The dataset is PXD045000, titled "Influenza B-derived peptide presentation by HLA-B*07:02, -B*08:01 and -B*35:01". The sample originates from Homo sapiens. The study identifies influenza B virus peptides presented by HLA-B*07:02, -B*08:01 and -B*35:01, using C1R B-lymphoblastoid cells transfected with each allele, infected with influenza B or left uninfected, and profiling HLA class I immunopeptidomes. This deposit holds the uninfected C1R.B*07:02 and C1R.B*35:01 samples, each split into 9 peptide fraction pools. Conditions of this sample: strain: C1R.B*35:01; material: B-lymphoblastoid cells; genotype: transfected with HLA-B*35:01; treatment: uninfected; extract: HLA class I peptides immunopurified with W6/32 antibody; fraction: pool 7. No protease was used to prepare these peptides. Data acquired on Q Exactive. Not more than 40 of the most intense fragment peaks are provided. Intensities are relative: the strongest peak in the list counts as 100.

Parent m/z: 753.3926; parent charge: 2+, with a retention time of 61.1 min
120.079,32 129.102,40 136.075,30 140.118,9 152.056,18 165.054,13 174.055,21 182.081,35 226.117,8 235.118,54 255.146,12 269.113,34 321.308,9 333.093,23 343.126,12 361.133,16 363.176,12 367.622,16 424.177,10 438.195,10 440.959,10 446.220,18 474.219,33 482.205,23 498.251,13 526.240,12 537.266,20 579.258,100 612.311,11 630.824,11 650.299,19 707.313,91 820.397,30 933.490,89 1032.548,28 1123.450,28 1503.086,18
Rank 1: GSTDLVLIGAPHYY
Certainty: 99%
Modifications: none
Precursor mass error: +9.6 ppm
Explained intensity: 63%
Cleavages seen: 10 of 13
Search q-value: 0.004
Peak assignments: 182.08 y1 +Y | 482.21 y3 +HY | 579.26 y4 +P | 650.30 y5 +A | 707.31 y6 +G | 820.40 y7 +I | 933.49 y8 +L | 1032.55 y9 +V | 630.82 y11++ +DL | 361.13 b4 | 474.22 b5 +L | 343.13 b4-H2O | 446.22 a5 | 226.12 internal GAP | 235.12 internal PH | 363.18 internal GAPH | 136.08 Imm-Y